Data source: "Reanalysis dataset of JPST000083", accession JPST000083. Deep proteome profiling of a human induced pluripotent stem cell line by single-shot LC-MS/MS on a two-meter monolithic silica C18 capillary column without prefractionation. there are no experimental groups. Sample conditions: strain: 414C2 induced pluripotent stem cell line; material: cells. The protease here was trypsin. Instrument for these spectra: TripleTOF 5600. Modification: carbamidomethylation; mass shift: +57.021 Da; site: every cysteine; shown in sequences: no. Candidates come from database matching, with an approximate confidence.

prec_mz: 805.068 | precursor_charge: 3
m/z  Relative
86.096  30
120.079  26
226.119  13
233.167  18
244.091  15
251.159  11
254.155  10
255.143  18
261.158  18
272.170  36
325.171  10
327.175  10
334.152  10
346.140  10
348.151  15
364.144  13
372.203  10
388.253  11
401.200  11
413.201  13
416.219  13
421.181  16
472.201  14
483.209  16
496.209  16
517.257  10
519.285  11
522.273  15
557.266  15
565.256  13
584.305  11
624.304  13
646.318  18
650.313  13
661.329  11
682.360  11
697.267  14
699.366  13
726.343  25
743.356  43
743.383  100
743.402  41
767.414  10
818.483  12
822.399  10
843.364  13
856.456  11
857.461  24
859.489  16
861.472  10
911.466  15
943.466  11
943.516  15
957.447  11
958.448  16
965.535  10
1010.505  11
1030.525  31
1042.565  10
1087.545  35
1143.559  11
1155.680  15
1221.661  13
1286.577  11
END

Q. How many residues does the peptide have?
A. Residue count: 21.

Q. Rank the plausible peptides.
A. IFEAYWFLGQAGSSIPSTWPR (prob. 0.99)

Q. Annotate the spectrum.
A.
272.170,y(2)+
646.318,y(5)+
743.383,y(6)+
856.456,y(7)+
943.516,y(8)+
1030.525,y(9)+
1087.545,y(10)+
261.158,b(2)+
624.304,b(5)+
957.447,b(7)+
255.143,y(2)-NH3+
726.343,y(6)-NH3+
233.167,a(2)+
348.151,internal FEA
421.181,internal AYW
86.096,imm. L/I
120.079,imm. F

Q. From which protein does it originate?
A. 5'-3' exonuclease PLD3 (PLD3, Q8IV08), residues 247 to 267.

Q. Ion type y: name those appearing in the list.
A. y2, y5, y6, y7, y8, y9 and y10.

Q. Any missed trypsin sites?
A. The peptide contains none.